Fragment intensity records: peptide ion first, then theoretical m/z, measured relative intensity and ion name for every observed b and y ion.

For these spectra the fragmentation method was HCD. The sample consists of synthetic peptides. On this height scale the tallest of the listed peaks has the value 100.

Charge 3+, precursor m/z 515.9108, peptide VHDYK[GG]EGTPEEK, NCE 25
(147.113 3) (y1)
(237.135 14) (b2)
(251.629 5) (y4(2+))
(276.155 10) (y2)
(302.153 1) (y5(2+))
(352.162 6) (b3)
(379.185 17) (b5(2+))
(405.198 1) (y3)
(443.706 21) (b6(2+))
(472.217 9) (b7(2+))
(502.251 46) (y4)
(515.225 7) (b4)
(516.254 100) (y8(2+))
(522.741 15) (b8(2+))
(597.786 4) (y9(2+))
(603.298 7) (y5)
(635.789 4) (b10(2+))
(655.299 7) (y10(2+))
(660.320 31) (y6)
(700.310 3) (b11(2+))
(723.828 4) (y11(2+))
(757.363 2) (b5)
(789.362 16) (y7)
(886.405 1) (b6)
(1044.474 2) (b8)

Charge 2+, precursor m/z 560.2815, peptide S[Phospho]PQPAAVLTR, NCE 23
(175.119 2) (y1)
(265.058 4) (b2)
(276.167 2) (y2)
(364.227 6) (y7(2+))
(389.251 6) (y3)
(393.117 26) (b3)
(428.256 3) (y8(2+))
(476.782 5) (y9(2+))
(488.319 5) (y4)
(559.356 4) (y5)
(630.393 2) (y6)
(727.446 100) (y7)
(855.505 3) (y8)

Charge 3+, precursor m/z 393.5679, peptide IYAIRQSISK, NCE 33
(147.113 78) (y1)
(234.145 100) (y2)
(277.155 9) (b2)
(347.229 5) (y3)
(348.192 2) (b3)
(359.714 3) (y6(2+))
(416.256 11) (y7(2+))
(434.261 6) (y4)
(451.775 77) (y8(2+))
(533.306 69) (y9(2+))
(718.421 14) (y6)
(831.505 14) (y7)
(832.468 36) (b7)
(902.542 15) (y8)

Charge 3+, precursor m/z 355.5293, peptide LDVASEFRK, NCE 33
(147.113 14) (y1)
(225.645 1) (y3(2+))
(229.118 9) (b2)
(290.166 1) (y4(2+))
(303.214 7) (y2)
(333.682 16) (y5(2+))
(369.201 14) (y6(2+))
(418.735 2) (y7(2+))
(450.282 42) (y3)
(579.325 20) (y4)
(666.357 70) (y5)
(737.394 100) (y6)

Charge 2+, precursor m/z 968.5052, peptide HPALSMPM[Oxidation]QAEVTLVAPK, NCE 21
(235.119 69) (b2)
(244.166 20) (y2)
(306.156 3) (b3)
(315.203 13) (y3)
(419.240 8) (b4)
(506.272 7) (b5)
(628.403 4) (y6)
(637.313 20) (b6)
(650.352 7) (y12(2+))
(705.331 7) (b13(2+))
(727.471 3) (y7)
(761.873 5) (b14(2+))
(811.407 17) (b15(2+))
(846.926 7) (b16(2+))
(851.449 17) (y16(2+))
(899.976 100) (y17(2+))
(1299.698 32) (y12)
(1409.655 3) (b13)
(1430.738 5) (y13)
(1517.770 11) (y14)
(1522.739 4) (b14)
(1621.808 9) (b15)
(1630.854 4) (y15)
(1692.845 17) (b16)
(1701.891 56) (y16)

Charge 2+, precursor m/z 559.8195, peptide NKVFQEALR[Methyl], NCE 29
(189.135 9) (y1)
(243.145 24) (b2)
(302.219 2) (y2)
(342.214 31) (b3)
(373.256 4) (y3)
(489.282 3) (b4)
(502.298 7) (y4)
(502.798 13) (y8(2+))
(630.357 15) (y5)
(777.425 100) (y6)
(876.494 71) (y7)

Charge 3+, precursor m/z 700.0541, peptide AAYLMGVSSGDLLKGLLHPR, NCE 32
(143.081 27) (b2)
(175.119 4) (y1)
(272.172 20) (y2)
(306.145 58) (b3)
(409.231 10) (y3)
(419.229 18) (b4)
(522.315 5) (y4)
(523.845 4) (y9(2+))
(550.269 4) (b5)
(581.359 1) (y10(2+))
(607.291 2) (b6)
(609.870 4) (y11(2+))
(635.399 2) (y5)
(653.385 12) (y12(2+))
(692.420 28) (y6)
(696.902 47) (y13(2+))
(706.359 1) (b7)
(746.436 19) (y14(2+))
(774.946 100) (y15(2+))
(820.515 15) (y7)
(840.467 99) (y16(2+))
(897.009 32) (y17(2+))
(933.599 13) (y8)
(978.540 9) (y18(2+))
(1046.683 6) (y9)
(1161.710 3) (y10)
(1218.732 4) (y11)
(1305.764 8) (y12)
(1392.796 4) (y13)
(1491.864 1) (y14)

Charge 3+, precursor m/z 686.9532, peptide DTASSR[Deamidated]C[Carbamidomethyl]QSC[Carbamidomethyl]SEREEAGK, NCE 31
(147.113 5) (y1)
(204.134 10) (y2)
(217.082 40) (b2)
(275.171 13) (y3)
(288.119 12) (b3)
(375.151 5) (b4)
(404.214 4) (y4)
(533.235 5) (y9(2+))
(576.751 16) (y10(2+))
(640.780 14) (y11(2+))
(720.796 100) (y12(2+))
(799.338 15) (y13(2+))
(842.854 50) (y14(2+))
(886.370 65) (y15(2+))
(921.889 53) (y16(2+))
(1152.495 6) (y10)
(1440.584 4) (y12)

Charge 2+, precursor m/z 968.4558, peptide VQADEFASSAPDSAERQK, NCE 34
(147.113 3) (y1)
(228.134 79) (b2)
(299.171 21) (b3)
(414.198 12) (b4)
(431.272 22) (y3)
(543.241 6) (b5)
(560.315 8) (y4)
(690.309 8) (b6)
(718.384 74) (y6)
(761.346 5) (b7)
(833.411 7) (y7)
(854.892 9) (y16(2+))
(930.464 100) (y8)
(1001.501 39) (y9)
(1088.533 55) (y10)
(1175.565 91) (y11)
(1246.602 79) (y12)
(1393.671 43) (y13)
(1522.713 16) (y14)
(1637.740 17) (y15)
(1708.777 25) (y16)

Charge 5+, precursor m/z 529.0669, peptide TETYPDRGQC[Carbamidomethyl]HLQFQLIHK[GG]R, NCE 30
(175.119 6) (y1)
(231.098 27) (b2)
(277.662 12) (y3(2+))
(332.145 3) (b3)
(334.204 2) (y4(2+))
(390.746 2) (y5(2+))
(417.257 10) (y2)
(478.609 1) (y10(3+))
(528.309 6) (y7(2+))
(554.316 41) (y3)
(592.338 6) (y8(2+))
(645.680 3) (y14(3+))
(648.880 10) (y9(2+))
(667.400 16) (y4)
(684.022 2) (y15(3+))
(716.373 100) (y16(3+))
(770.727 6) (y17(3+))
(780.484 7) (y5)
(793.854 2) (b13(2+))
(908.542 4) (y6)
(1055.611 4) (y7)
(1183.669 2) (y8)

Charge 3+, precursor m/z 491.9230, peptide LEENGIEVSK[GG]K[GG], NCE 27
(243.134 25) (b2)
(261.156 34) (y1)
(295.666 9) (y3(2+))
(345.201 12) (y4(2+))
(372.177 3) (b3)
(409.722 3) (y5(2+))
(486.219 5) (b4)
(494.775 1) (y7(2+))
(503.294 39) (y2)
(543.241 62) (b5)
(590.326 100) (y3)
(607.307 3) (b10(2+))
(616.318 3) (y9(2+))
(656.325 17) (b6)
(689.394 44) (y4)
(785.368 22) (b7)
(818.437 32) (y5)
(884.436 2) (b8)
(988.542 3) (y7)

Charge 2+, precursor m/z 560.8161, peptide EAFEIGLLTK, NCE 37
(147.113 59) (y1)
(201.087 100) (b2)
(248.160 59) (y2)
(348.155 31) (b3)
(361.245 25) (y3)
(531.350 69) (y5)
(644.434 69) (y6)
(773.477 44) (y7)
(920.545 22) (y8)